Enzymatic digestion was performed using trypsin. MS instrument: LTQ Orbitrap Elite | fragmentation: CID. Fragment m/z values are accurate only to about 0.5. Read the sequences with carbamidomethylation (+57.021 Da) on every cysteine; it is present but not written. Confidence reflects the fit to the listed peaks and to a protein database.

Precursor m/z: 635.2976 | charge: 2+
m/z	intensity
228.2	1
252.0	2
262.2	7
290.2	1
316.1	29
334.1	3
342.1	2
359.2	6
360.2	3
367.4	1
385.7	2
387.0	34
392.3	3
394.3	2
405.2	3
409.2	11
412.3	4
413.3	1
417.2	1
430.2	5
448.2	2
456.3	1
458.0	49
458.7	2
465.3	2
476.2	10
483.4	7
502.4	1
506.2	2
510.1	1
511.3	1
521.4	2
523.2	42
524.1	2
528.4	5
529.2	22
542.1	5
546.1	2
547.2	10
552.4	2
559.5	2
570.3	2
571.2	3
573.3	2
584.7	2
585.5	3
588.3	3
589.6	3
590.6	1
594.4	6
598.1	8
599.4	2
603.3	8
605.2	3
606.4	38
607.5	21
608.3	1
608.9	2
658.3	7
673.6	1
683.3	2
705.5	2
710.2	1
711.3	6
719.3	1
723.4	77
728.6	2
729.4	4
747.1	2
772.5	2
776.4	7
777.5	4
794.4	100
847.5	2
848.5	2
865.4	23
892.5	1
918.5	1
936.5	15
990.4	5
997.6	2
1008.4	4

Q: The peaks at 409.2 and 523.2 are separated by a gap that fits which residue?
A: The residue mass of asparagine (N) is 114.0, which matches the gap of 114.0.

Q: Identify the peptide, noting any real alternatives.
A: EGM(ox)AAASINFSR
Confidence: very strong
Runners-up: none

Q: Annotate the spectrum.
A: 262.2 [y2]; 316.1 [b3-H2O]; 334.1 [b3]; 387.0 [b4-H2O]; 392.3 [y3-NH3]; 405.2 [b4]; 409.2 [y3]; 476.2 [b5]; 506.2 [y4-NH3]; 523.2 [y4]; 524.1 [y4 13C]; 529.2 [b6-H2O]; 547.2 [b6]; 723.4 [y6]; 729.4 [b8-H2O]; 776.4 [y7-H2O]; 794.4 [y7]; 847.5 [y8-H2O]; 865.4 [y8]; 936.5 [y9]; 990.4 [b10-H2O]; 1008.4 [b10]

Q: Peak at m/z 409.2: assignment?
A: At m/z 409.2 the ion is y3, which denotes the last 3 residues (FSR), charge 1+.

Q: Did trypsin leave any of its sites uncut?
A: There are none.

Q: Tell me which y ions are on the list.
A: y2, y3, y4, y6, y7, y8 and y9.

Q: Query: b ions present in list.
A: b3, b4, b5, b6 and b10.